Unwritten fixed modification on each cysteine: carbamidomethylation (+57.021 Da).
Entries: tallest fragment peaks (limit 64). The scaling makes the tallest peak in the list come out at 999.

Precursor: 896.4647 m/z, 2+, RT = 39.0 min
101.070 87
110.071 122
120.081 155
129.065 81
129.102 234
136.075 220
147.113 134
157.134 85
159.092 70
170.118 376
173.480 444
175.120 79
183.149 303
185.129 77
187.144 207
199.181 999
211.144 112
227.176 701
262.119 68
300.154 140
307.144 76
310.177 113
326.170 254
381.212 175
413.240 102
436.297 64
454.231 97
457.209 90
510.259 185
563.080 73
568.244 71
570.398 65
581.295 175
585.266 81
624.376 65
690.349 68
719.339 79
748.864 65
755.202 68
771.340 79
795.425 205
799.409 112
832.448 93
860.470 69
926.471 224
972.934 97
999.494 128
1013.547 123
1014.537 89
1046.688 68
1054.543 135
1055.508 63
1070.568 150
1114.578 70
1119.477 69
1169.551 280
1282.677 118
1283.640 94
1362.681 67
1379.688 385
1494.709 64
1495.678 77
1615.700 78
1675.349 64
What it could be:
  ILADPLDQMK[hydroxyisobutyryl]AEAYK - fairly confident, 90%
Monoisotopic mass: 1790.9124 Da
Intensity explained: 57%
Cleavages seen: 11 of 14
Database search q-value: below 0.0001
Protein's organism: Mus musculus
Observed mass: 1790.915 Da
Residues whose order the peaks leave open: P5-L6, D7-Q8
Assignments:
ion	m/z
Imm-Q	101.070
y1-18	129.102
Imm-Y	136.075
y1	147.113
LA-28 internal	157.134
PL-28 internal	183.149
LA internal	185.129
a2	199.181
PL internal	211.144
b2	227.176
LAD internal	300.154
y2	310.177
DPL internal	326.170
y3	381.212
b4	413.240
PLDQ internal	454.231
y4	510.259
y5	581.295
y11(2+)	690.349
y6	795.425
y7	926.471
y9	1169.551
b11	1282.677
y11	1379.688
y12	1494.709

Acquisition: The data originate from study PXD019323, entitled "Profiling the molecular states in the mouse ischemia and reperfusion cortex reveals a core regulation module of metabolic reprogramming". In terms of species, the sample is from Mus musculus. The protease here was trypsin. Fragmentation by HCD; spectra measured on Q Exactive Plus.